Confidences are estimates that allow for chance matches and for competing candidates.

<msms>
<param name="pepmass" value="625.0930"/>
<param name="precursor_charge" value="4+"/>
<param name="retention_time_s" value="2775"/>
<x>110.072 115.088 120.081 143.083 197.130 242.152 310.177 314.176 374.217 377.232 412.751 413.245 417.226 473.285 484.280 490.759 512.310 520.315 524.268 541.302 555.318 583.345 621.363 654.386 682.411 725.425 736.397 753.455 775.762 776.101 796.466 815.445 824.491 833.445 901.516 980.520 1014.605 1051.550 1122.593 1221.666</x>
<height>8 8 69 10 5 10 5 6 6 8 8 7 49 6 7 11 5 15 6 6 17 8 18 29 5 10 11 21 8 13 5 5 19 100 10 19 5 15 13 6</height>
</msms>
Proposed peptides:
  ATESIFRELDAIHLSDLLVQAR (fairly confident)
Mods: none; Error: +3.7 ppm; Bonds covered: 6 of 21; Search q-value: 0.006; Protein: Rrf2 family transcriptional regulator (C3Y92_13390, A0A4P6HLX2); Location: 114-135; Precursor neutral mass: 2496.343 Da
Fragment ions:
| m/z | ion |
|---|---|
| 110.072 | Imm-H |
| 120.081 | Imm-F |
| 374.217 | y3 |
| 413.245 | internal-LDAI |
| 473.285 | y4 |
| 484.280 | y13^3 |
| 775.762 | y20^3 |
| 776.101 | y20^3 13C |
| 796.466 | y7-18 |
| 833.445 | b15-18^2 |
| 901.516 | y8 |
| 1014.605 | y9 |
Probably co-isolated: AAVLEAVVAAFPDTPIYK (3+), giving b2 143.083, b3 242.152, y2 310.177, y4 520.315, b6 555.318, y5 621.363, b7 654.386, y6 736.397, b8 753.455, b9 824.491, y8 980.520, y9 1051.550, y10 1122.593, y11 1221.666

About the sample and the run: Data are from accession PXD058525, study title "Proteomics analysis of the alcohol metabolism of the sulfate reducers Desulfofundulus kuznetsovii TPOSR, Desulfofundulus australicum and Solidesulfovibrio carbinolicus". Conditions of this sample: material: cells; genotype: wild type; treatment: electron donor: methanol; dose: 20 mM; medium: sulfate basal medium with cobalt and vitamin B12; time: mid-exponential phase. Cleaved with trypsin. Fragment spectra were generated by HCD and measured on Orbitrap Exploris 480.